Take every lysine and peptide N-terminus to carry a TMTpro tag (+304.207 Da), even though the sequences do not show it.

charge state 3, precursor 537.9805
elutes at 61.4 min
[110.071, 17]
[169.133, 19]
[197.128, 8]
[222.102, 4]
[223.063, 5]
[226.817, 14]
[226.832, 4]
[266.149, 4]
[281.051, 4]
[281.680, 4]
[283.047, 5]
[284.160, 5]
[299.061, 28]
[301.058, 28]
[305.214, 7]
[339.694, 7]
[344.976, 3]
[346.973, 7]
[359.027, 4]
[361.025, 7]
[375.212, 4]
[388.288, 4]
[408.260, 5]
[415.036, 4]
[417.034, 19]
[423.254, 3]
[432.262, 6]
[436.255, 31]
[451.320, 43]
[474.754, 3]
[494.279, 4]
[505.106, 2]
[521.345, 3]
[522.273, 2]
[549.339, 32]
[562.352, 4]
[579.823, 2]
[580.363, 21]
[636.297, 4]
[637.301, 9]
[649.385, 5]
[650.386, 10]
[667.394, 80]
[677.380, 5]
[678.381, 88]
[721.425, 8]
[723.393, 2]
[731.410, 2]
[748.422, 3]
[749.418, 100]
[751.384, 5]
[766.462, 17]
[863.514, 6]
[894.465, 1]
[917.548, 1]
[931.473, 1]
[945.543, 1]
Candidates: {"MIEAPVSEK": "99%"}
Modified residues: only the fixed ones
Error: -0.1 ppm
Share of listed intensity explained: 71%
Bonds covered: 8 of 8
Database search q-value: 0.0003
From protein: arsenite-transporting ATPase (Bd3763, Q6MH02)
Neutral mass: 1610.920 Da
Order taken from the database: none
Peak identities: 451.320 = y_1 | 580.363 = y_2 | 667.394 = y_3 | 766.462 = y_4 | 863.514 = y_5 | 432.262 = y_5²⁺ | 436.255 = b_1 | 549.339 = b_2 | 678.381 = b_3 | 749.418 = b_4 | 945.543 = b_6 | 562.352 = y_2-H2O | 281.680 = y_2-H2O²⁺ | 649.385 = y_3-H2O | 423.254 = y_5-H2O²⁺ | 731.410 = b_4-H2O | 408.260 = a_1 | 521.345 = a_2 | 650.386 = a_3 | 721.425 = a_4 | 917.548 = a_6 | 169.133 = PV-CO internal | 197.128 = PV internal | 266.149 = PVS-H2O internal | 284.160 = PVS internal | 305.214 = whole tag

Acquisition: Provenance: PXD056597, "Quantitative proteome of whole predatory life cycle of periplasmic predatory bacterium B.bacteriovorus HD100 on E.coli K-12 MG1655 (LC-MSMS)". The specimen is from Bdellovibrio bacteriovorus HD100. Experimental condition: strain: HD100 and K-12 MG1655; material: cell pellet; genotype: wild type; medium: Ca/HEPES buffer. The proteins underwent trypsin digestion. Spectra from Orbitrap Fusion Lumos.